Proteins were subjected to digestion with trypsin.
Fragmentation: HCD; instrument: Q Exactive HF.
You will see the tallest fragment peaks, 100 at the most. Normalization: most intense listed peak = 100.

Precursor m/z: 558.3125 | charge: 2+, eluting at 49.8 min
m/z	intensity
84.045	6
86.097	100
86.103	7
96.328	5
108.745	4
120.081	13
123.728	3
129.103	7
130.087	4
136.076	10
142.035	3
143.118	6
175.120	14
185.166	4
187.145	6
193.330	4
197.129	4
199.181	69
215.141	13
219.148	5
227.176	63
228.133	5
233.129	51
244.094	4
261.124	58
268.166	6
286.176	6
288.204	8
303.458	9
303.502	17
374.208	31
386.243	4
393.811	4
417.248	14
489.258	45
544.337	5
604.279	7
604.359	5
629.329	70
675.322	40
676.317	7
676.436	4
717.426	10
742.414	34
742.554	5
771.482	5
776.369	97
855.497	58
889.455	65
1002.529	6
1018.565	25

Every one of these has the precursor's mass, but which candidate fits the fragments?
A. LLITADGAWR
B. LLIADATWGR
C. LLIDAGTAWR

Select A (LLITADGAWR). b and y ions matched in the spectrum: 8 for A, 5 for B and 5 for C.

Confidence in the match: confident, 98%
Fragment assignments: 86.10 (L/I immonium), 175.12 (y1+), 187.15 (internal IT-CO), 197.13 (internal IT-H2O), 199.18 (a2+), 215.14 (internal IT), 227.18 (b2+), 244.09 (internal ADG), 268.17 (internal ITA-H2O), 286.18 (internal ITA), 489.26 (y4+), 604.28 (y5+), 675.32 (y6+), 776.37 (y7+), 889.46 (y8+), 1002.53 (y9+)
Likely co-fragmented peptide: PYILPDELR/2 at m/z 558.31, with 261.12 (b2+), 288.20 (y2+), 374.21 (b3+), 417.25 (y3+), 629.33 (y5+), 742.41 (y6+), 855.50 (y7+), 1018.57 (y8+)